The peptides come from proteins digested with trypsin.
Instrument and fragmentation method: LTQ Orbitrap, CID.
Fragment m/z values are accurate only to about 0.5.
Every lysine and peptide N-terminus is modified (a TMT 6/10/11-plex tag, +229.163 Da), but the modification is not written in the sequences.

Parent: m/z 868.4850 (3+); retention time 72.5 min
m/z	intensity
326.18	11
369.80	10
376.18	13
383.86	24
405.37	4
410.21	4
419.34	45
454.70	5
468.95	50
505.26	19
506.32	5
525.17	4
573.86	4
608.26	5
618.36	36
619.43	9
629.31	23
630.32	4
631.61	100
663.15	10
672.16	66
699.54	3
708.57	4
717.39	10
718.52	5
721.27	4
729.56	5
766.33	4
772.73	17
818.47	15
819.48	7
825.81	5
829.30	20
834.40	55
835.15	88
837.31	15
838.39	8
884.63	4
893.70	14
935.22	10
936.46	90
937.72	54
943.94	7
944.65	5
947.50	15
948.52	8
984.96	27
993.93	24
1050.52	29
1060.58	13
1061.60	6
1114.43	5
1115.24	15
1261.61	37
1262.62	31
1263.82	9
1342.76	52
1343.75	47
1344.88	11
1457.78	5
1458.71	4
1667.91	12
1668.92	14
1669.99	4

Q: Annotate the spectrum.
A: 376.18 [y1]; 383.86 [b6^2+]; 419.34 [b7^2+]; 468.95 [b8^2+]; 505.26 [y2]; 506.32 [y2 isotope]; 573.86 [b10^2+]; 618.36 [y3]; 619.43 [y3 isotope]; 629.31 [b5]; 630.32 [b5 isotope]; 631.61 [b11^2+]; 672.16 [y10^2+]; 708.57 [b13^2+]; 717.39 [y4]; 718.52 [y4 isotope]; 766.33 [b6]; 772.73 [b14^2+]; 818.47 [y5]; 829.30 [b15^2+]; 834.40 [y13^2+]; 837.31 [b7]; 838.39 [b7 isotope]; 893.70 [b16^2+]; 935.22 [b17-H2O^2+]; 936.46 [b8]; 943.94 [b17^2+]; 947.50 [y6]; 948.52 [y6 isotope]; 984.96 [b18-NH3^2+ or b18-H2O^2+]; 993.93 [b18^2+]; 1050.52 [b19^2+]; 1060.58 [y7]; 1061.60 [y7 isotope]; 1114.43 [b20^2+]; 1261.61 [b11]; 1262.62 [b11 isotope]; 1342.76 [y10]; 1343.75 [y10 isotope]; 1457.78 [y11]; 1458.71 [y11 isotope]; 1667.91 [y13]; 1668.92 [y13 isotope]

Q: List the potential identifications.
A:
* AVGGDHAVPLDPGQLETVLEK - high, 99%

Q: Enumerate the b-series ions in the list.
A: b5, b6, b7, b8, b10, b11, b13, b14, b15, b16, b17, b18, b19 and b20.